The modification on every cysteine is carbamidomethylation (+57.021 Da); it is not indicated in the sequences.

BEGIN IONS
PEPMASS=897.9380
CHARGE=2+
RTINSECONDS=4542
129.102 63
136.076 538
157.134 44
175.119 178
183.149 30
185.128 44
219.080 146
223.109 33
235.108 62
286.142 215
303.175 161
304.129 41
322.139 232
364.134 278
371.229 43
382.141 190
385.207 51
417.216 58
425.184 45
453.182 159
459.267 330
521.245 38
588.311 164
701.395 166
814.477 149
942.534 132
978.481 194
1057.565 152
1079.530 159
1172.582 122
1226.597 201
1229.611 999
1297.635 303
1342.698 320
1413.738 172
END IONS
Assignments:
136.076: immonium Y
157.134: int. AL-CO
175.119: y1
185.128: int. AL
219.080: b2
235.108: int. YA
286.142: int. LGD
303.175: y2
304.129: int. SYA-H2O
322.139: int. SYA
364.134: b3-H2O
382.141: b3
425.184: a4
453.182: b4
459.267: y4
588.311: y5
701.395: y6
814.477: y7
942.534: y8
1057.565: y9
1172.582: y10
1229.611: y11
1342.698: y12
1413.738: y13
Candidate: MSYALGDDQLLEGVQR
Est. probability: 0.99
Mods: none; Elemental formula: C76H123N21O27S; Precursor error: -0.2 ppm; Intensity explained: 81%; Bond coverage: 13 of 15; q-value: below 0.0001; Neutral mass: 1793.861 Da; Stretches of unproven order: M1-S2, G13-V14

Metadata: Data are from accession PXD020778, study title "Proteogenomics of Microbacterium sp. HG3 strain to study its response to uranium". The sample under study is from Microbacterium sp. Recorded for this sample: strain: HG3. Proteins were proteolysed with trypsin. The instrument was Q Exactive HF.